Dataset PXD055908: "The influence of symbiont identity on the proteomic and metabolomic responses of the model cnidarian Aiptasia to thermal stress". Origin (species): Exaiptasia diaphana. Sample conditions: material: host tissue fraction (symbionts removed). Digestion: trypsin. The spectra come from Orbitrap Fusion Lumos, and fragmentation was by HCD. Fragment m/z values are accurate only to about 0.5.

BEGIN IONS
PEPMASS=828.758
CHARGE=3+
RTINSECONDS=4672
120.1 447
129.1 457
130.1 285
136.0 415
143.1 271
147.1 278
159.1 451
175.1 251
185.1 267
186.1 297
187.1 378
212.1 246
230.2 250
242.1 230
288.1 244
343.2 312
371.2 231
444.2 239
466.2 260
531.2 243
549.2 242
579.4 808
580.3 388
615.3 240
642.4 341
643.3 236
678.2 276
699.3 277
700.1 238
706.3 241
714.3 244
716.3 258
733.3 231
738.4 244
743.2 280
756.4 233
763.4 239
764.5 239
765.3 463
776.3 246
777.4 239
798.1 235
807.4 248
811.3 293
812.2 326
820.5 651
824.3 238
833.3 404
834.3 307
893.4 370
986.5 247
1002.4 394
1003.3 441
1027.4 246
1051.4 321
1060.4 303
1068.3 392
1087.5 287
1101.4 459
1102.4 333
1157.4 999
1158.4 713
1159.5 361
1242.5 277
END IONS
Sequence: AIE[Carbamidomethyl]QGPYDAVILPGGLGGANNLC[Carbamidomethyl]K, probability 60% or [Carbamidomethyl]-AIEQGPYDAVILPGGLGGANNLC[Carbamidomethyl]K, probability 20%
Annotated peaks, assuming the first: y12+ (1157.4), y12++ (579.4), y12+ isotope (1158.4), b10+ (1101.4), y10+ (1003.3), immonium Y (136.0), y8+ (833.3), b9+ (1002.4), b10+ isotope (1102.4), a3+ (343.2), y11+ (1060.4), b3++ (186.1), y1+ (147.1), b2+ (185.1), b8++ (466.2), y7+ (776.3), b3+ (371.2)